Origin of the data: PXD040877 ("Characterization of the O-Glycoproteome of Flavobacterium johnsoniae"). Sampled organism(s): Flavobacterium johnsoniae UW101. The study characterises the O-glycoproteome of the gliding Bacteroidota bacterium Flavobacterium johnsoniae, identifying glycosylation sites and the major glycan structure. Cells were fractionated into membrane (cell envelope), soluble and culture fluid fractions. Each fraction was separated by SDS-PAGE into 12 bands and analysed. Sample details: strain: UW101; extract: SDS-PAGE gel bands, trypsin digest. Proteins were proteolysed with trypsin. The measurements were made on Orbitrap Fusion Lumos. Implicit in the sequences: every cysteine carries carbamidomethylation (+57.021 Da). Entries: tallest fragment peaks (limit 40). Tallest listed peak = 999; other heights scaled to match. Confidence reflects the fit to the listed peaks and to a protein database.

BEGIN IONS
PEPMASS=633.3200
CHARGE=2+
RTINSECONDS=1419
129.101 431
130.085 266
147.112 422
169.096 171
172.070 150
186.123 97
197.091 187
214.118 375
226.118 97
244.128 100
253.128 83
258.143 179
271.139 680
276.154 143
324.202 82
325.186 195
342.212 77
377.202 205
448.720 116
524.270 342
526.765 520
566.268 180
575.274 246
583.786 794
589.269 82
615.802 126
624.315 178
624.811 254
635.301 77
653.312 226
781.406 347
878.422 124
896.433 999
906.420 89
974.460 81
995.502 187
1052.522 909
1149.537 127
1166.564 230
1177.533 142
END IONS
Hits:
  VNGVDKEFTEK | firm, 99%
Mods: none
Chemical formula: C55H88N14O20
Monoisotopic mass: 1264.6299 Da
Precursor error: -3.5 ppm
Matched intensity: 87%
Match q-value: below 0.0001
Protein: DoxX family protein (Fjoh_3499, A5FE57)
Position in protein: 210-220
Protein's organism: Flavobacterium johnsoniae
Fragment ions:
129.101 → y1-H2O
130.085 → y1-NH3
147.112 → y1
172.070 → internal-NG
186.123 → a2
197.091 → b2-NH3
214.118 → b2
244.128 → internal-DK
253.128 → b3-H2O
258.143 → y2-H2O
271.139 → b3
276.154 → y2
377.202 → y3
448.720 → y7 2+
524.270 → y4
526.765 → y9 2+
575.274 → y10-NH3 2+
583.786 → y10 2+
624.315 → precursor-H2O 2+
624.811 → precursor-NH3 2+
635.301 → y5-H2O
653.312 → y5
781.406 → y6
878.422 → y7-H2O
896.433 → y7
995.502 → y8
1052.522 → y9
1149.537 → y10-NH3
1166.564 → y10